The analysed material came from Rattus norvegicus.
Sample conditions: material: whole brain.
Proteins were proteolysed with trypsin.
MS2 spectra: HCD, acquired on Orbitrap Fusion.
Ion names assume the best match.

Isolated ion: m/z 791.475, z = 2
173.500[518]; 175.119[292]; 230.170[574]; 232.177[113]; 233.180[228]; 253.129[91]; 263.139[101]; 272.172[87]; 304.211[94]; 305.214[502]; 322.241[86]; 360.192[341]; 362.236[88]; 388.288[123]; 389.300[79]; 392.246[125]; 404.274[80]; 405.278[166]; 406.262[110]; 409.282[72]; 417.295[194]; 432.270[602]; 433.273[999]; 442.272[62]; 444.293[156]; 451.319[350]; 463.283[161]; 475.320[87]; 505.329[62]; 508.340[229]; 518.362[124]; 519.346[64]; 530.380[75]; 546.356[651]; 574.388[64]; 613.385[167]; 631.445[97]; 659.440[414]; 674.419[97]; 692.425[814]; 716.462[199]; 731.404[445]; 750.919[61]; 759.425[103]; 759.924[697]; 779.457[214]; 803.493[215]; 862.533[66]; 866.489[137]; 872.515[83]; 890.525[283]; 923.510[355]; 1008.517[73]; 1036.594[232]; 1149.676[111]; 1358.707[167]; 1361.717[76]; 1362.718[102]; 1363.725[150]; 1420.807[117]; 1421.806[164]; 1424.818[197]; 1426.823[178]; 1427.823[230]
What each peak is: 451.319 (y1 +K(+304.21)) | 508.340 (y2 +G) | 692.425 (y4 +PS) | 779.457 (y5 +S) | 866.489 (y6 +S) | 923.510 (y7 +G) | 1036.594 (y8 +L) | 1149.676 (y9 +L) | 433.273 (b1 +(+304.21)-Q) | 546.356 (b2 +L) | 659.440 (b3 +L) | 716.462 (b4 +G) | 803.493 (b5 +S) | 890.525 (b6 +S) | 674.419 (y4-18) | 872.515 (b6-18) | 405.278 (a1) | 518.362 (a2) | 631.445 (a3) | 862.533 (a6) | 305.214 (tag ion)
Suggested sequence: (+304.21)-QLLGSSPSGK(+304.21)
Estimated confidence: confident, 99%
Calculated monoisotopic mass: 1580.9383 Da | Backbone bonds with an ion: 8 of 9 | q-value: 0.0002 | From protein: Putative pre-mRNA-splicing factor ATP-dependent RNA helicase DHX32 (Dhx32, A6HX39) | Taxon: Rattus norvegicus | Residues whose order the peaks leave open: P7-S8